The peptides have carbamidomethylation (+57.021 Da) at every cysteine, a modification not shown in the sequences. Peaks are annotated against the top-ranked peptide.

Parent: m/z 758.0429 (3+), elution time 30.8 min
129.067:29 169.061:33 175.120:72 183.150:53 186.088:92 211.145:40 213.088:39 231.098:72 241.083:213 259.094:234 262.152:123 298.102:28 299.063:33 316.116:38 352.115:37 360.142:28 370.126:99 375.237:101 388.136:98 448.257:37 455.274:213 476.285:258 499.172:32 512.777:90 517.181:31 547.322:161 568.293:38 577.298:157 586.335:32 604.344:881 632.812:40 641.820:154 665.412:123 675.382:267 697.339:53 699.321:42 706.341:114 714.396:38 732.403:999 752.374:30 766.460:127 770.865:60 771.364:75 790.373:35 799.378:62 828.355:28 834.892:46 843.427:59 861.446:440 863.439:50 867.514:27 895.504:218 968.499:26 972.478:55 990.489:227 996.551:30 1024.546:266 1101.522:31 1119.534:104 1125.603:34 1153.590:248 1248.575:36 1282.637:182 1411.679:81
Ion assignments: 129.067 -> internal-GA; 169.061 -> b2-17; 175.120 -> y1; 183.150 -> internal-PL-28; 186.088 -> b2; 211.145 -> internal-PL; 213.088 -> internal-TE-18; 231.098 -> internal-TE; 241.083 -> internal-EE-18; 259.094 -> internal-EE; 262.152 -> y2; 298.102 -> internal-EEG-18; 316.116 -> internal-EEG; 360.142 -> internal-TEE; 370.126 -> internal-EEE-18; 375.237 -> y3; 388.136 -> internal-EEE; 448.257 -> b8^2; 455.274 -> b4; 476.285 -> y4; 512.777 -> b9^2; 517.181 -> internal-EEEE; 547.322 -> y5; 568.293 -> b10-18^2; 577.298 -> b10^2; 586.335 -> y6-18; 604.344 -> y6; 632.812 -> b11-18^2; 641.820 -> b11^2; 665.412 -> b6; 675.382 -> y7; 697.339 -> b12-18^2; 699.321 -> internal-PLTEEE; 706.341 -> b12^2; 714.396 -> y8-18; 732.403 -> y8; 752.374 -> parent-17^3; 766.460 -> b7; 770.865 -> b13^2; 771.364 -> b13^2 iso1; 790.373 -> b14-18^2; 799.378 -> b14^2; 834.892 -> b15^2; 861.446 -> y9; 867.514 -> a8; 895.504 -> b8; 972.478 -> y10-18; 990.489 -> y10; 996.551 -> a9; 1024.546 -> b9; 1101.522 -> y11-18; 1119.534 -> y11; 1153.590 -> b10; 1248.575 -> y12; 1282.637 -> b11; 1411.679 -> b12
Best match: GQLRPLTEEEEEEGAGATLSR
ID confidence: 0.99
Modifications: none
Precursor error: +4.0 ppm
Organism: Homo sapiens
Order not shown by the fragments: G1-Q2, L3-R4, P5-L6

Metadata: Sampled organism(s): Homo sapiens. Fragmentation mode: HCD.